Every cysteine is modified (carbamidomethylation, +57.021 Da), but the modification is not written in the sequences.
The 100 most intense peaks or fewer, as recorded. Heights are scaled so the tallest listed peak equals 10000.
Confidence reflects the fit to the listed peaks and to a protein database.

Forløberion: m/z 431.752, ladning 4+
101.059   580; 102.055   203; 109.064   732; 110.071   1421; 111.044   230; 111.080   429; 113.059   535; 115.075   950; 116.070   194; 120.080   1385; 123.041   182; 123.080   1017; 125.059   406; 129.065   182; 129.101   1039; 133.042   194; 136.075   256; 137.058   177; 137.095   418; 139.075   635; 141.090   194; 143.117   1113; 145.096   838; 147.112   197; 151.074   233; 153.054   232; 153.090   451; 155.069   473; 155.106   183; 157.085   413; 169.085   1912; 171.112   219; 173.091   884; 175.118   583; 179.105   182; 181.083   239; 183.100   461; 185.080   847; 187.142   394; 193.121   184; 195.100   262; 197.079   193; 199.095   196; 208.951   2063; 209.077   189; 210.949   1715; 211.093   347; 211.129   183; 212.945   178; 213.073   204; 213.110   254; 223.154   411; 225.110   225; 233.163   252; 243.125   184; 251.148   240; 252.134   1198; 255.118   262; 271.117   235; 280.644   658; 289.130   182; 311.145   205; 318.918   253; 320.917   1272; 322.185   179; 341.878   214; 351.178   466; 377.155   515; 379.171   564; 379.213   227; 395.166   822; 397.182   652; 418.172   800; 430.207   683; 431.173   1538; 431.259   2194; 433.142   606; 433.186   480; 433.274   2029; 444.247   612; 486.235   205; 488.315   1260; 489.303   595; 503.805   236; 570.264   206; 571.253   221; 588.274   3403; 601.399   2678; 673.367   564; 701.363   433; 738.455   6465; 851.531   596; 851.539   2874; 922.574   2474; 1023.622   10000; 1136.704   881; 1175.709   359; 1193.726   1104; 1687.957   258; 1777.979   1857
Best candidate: CKELGITALHIK(+72.02)LR (confidence 75%)
Observed mass: 1722.979 Da
Peak identities: 175.118 (y1) | 488.315 (y3) | 601.399 (y4) | 738.455 (y5) | 851.539 (y6) | 922.574 (y7) | 1023.622 (y8) | 341.878 (y8+++) | 1136.704 (y9) | 1193.726 (y10) | 289.130 (b2) | 418.172 (b3) | 588.274 (b5) | 701.363 (b6) | 503.805 (y8-NH3++) | 1175.709 (y10-H2O) | 271.117 (b2-H2O) | 570.264 (b5-H2O) | 571.253 (b5-NH3) | 133.042 (a1) | 673.367 (a6) | 143.117 (internal LG-CO) | 145.096 (internal TA-CO) | 171.112 (internal LG) | 173.091 (internal TA) | 223.154 (internal LH-CO) | 251.148 (internal LH) | 322.185 (internal ALH) | 102.055 (immonium E) | 110.071 (immonium H)

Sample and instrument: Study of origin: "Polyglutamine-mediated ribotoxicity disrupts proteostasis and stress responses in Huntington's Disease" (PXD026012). The study's record names Homo sapiens and Mus musculus. The sample: method: HCD, Orbitrap MS/MS peak list (MaxQuant). The digest was prepared with trypsin. Peaks come from MaxQuant's processed lists, in which most multiply charged fragments are given as 1+.